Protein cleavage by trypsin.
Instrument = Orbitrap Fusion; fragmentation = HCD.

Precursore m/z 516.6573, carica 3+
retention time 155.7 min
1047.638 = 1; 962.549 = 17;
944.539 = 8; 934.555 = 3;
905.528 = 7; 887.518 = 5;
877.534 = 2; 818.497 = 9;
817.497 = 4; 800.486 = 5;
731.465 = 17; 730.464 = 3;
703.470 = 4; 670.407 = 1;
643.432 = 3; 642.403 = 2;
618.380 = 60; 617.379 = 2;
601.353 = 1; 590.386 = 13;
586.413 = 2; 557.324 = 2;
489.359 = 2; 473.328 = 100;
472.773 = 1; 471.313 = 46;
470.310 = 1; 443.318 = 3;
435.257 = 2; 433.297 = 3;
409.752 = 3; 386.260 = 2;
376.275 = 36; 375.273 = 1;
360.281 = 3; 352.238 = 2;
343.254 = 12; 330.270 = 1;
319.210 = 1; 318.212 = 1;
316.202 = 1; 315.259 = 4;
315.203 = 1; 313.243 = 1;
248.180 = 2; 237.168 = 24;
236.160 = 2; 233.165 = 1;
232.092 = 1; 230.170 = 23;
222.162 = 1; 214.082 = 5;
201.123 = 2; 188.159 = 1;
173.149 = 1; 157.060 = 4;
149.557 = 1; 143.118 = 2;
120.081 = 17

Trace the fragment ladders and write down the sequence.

Neutral mass 1546.950 Da (precursor m/z 516.6573, 3+).

The y series goes from the C-terminus, and its starting value is water plus a proton (19.018):
y1 376.275: +357.257 = K(+229.16)
y2 433.297: +57.022 = G
y4 643.432: +210.135 = possibly L/I + P
y5 730.464: +87.032 = S
y6 817.497: +87.033 = S
Spacing between the final y ion and MH+: 730.46 = unidentified residues

b series, N-terminal residue first, counted from a proton (1.007):
b1 343.254: +342.247 = L/I with the terminal +229.16
b ion 731.465: +388.211 = unidentified residues
b ion 818.497: +87.032 = S
b ion 905.528: +87.031 = S

Reading, N- to C-terminus: [TMT6plex]-L[388.211 Da]SS[210.135 Da]GK[TMT6plex] (unresolved stretches are given as masses). L stands for leucine or isoleucine, which have the same mass.

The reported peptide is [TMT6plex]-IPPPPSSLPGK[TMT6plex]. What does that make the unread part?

PPPP accounts for the 388.211 gap (calc. 388.211).
LP accounts for the 210.135 gap (calc. 210.137).
Whole peptide: calculated 1546.949 Da, measured 1546.950.

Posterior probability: 0.99
Peak labels: 376.275 -> y1 | 230.170 -> intact tag | 731.465 -> b5 | 343.254 -> b1 | 818.497 -> b6 | 905.528 -> b7 | 887.518 -> b7-H2O | 800.486 -> b6-H2O | 315.259 -> a1 | 817.497 -> y6 | 703.470 -> a5 | 643.432 -> y4 | 730.464 -> y5 | 433.297 -> y2 | 877.534 -> a7